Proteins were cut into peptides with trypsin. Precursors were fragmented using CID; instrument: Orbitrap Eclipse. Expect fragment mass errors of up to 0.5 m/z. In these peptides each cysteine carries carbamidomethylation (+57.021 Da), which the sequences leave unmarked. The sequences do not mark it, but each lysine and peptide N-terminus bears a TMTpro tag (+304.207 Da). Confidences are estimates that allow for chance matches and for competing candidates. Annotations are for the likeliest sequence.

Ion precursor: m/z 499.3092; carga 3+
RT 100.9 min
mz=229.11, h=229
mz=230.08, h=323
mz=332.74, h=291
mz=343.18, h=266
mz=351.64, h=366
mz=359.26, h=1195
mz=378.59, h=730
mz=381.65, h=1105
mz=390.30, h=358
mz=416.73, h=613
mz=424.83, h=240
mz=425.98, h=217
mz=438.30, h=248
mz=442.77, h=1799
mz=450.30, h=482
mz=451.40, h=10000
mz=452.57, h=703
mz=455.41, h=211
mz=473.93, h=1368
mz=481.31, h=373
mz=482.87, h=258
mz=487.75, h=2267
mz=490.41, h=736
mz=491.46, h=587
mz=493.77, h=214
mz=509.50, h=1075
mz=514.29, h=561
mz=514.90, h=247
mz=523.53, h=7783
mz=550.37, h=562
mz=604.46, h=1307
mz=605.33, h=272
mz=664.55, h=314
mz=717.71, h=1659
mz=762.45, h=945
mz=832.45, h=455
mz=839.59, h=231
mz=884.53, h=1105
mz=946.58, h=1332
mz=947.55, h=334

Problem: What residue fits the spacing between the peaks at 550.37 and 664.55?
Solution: Observed 114.18, residue mass 114.04, matched to asparagine (N).

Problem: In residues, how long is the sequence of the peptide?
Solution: The peptide is 7 residues long.

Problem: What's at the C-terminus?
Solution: K, that is, lysine.

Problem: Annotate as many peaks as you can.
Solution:
y(1)+	451.40
b(6)++	523.53
b(3)+	717.71
b(5)++	473.93
b(5)+	946.58
b(2)+	604.46
b(3)++	359.26
y(4)-H2O++ or y(4)-NH3++	381.65
y(4)-NH3+	762.45
y(1)+ 13C	452.57
y(2)+	550.37
b(4)+	832.45
y(4)++	390.30
b(5)+ 13C	947.55
y(3)+	664.55
y(3)++	332.74
b(2)+ 13C	605.33

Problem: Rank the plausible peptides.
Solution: WLLDNVK
Conf.: near certain

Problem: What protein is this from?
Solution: Glycerol kinase (Gk, Q64516), residues 156 to 162.

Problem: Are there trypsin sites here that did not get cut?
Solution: Missed sites: 0.

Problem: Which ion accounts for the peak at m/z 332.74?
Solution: What appears at m/z 332.74 is y(3)++, namely the last 3 residues (NVK), charge 2+.